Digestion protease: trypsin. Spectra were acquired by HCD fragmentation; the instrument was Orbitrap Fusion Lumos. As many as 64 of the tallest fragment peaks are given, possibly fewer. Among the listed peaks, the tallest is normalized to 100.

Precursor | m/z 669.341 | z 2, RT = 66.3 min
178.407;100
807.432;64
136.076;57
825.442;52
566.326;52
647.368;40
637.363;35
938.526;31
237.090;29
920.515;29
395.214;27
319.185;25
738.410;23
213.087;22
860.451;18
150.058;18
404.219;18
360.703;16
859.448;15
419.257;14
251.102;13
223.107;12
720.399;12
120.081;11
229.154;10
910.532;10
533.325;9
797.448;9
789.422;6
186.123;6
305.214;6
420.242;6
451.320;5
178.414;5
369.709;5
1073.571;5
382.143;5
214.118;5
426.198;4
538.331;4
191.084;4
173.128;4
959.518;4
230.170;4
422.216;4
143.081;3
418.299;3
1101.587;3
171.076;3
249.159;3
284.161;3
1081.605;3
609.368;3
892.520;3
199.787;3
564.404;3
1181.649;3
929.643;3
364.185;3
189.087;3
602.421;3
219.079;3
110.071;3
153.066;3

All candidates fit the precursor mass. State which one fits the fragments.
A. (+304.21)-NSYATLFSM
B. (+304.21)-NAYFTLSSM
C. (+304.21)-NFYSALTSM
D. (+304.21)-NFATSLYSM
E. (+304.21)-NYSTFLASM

Option D: (+304.21)-NFATSLYSM. Matched b and y ion counts: 4 for A, 4 for B, 5 for C, 9 for D and 4 for E.

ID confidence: high
Annotated peaks: y1 150.058; y2 237.090; b1 419.257; b2 566.326; b3 637.363; b4 738.410; b5 825.442; b6 938.526; b7 1101.587; y2-H2O 219.079; y3-H2O 382.143; b4-H2O 720.399; b5-H2O 807.432; b6-H2O 920.515; a2 538.331; a3 609.368; a5 797.448; a6 910.532; int. TS-H2O 171.076; int. TS 189.087; int. YS-CO 223.107; int. YS 251.102; int. SLY 364.185; imm F 120.081; imm Y 136.076; tag ion 305.214